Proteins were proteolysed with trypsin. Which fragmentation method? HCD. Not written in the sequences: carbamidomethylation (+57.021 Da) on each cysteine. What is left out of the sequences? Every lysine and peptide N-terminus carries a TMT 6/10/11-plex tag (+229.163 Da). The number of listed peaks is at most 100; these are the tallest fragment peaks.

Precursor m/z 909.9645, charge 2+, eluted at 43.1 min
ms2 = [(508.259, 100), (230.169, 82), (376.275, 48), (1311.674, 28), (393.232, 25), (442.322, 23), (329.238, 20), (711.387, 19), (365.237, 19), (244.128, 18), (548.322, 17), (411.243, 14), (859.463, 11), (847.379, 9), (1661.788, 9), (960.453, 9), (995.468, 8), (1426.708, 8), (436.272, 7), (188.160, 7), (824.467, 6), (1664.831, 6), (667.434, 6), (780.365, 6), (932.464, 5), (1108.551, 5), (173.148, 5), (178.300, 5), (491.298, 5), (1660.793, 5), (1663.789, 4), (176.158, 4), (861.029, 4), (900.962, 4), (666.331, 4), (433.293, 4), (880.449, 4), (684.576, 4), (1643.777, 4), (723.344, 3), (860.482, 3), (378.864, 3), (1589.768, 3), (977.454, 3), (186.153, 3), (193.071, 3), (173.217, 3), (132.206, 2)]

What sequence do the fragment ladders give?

The neutral mass of the precursor (m/z 909.9645, 2+) is 1817.914 Da.

y series from the C-terminal end, starting value H2O + H+ (19.018):
y1 376.275: +357.257 = K(+229.16)
y2 491.298: +115.023 = D
y3 548.322: +57.024 = G
y4 711.387: +163.065 = Y
y5 824.467: +113.080 = L/I
y? 1311.674: +487.207 = residues left unassigned
y? 1426.708: +115.034 = perhaps D
What is left from the last y ion to MH+: 392.21 = Y with the terminal +229.16

b series read N-terminus first; origin at a proton (1.007):
b1 393.232: +392.225 = Y with the terminal +229.16
b2 508.259: +115.027 = perhaps D
b4 666.331: +158.072 = a gap that fits A + S, or G + T (order open)
b5 723.344: +57.013 = G
b6 780.365: +57.021 = G
b8 995.468: +215.103 = a gap that fits N + T, or Q + S (order open)
b9 1108.551: +113.083 = L/I

Putting the steps together: Y[gap 115.027][gap 158.072]GG[gap 215.103]LYGDK. This is not a full sequence. Leu and Ile weigh the same, so both are written L.

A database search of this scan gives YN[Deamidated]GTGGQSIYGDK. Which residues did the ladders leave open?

N[Deamidated] accounts for the 115.027 gap (calc. 115.027).
GT accounts for the 158.072 gap (calc. 158.069).
QS accounts for the 215.103 gap (calc. 215.091).
Calculated mass 1817.920 Da; observed 1817.914 Da.

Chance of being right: 99%
Assignments:
376.275 → y1 +K
491.298 → y2 +D
548.322 → y3 +G
711.387 → y4 +Y
824.467 → y5 +I
1311.674 → y11
1426.708 → y12 +N[Deamidated]
393.232 → b1 +Y
508.259 → b2 +N[Deamidated]
666.331 → b4 +GT
723.344 → b5 +G
780.365 → b6 +G
995.468 → b8 +QS
1108.551 → b9 +I
977.454 → b8-H2O
365.237 → a1
900.962 → precursor-H2O 2+
230.169 → intact tag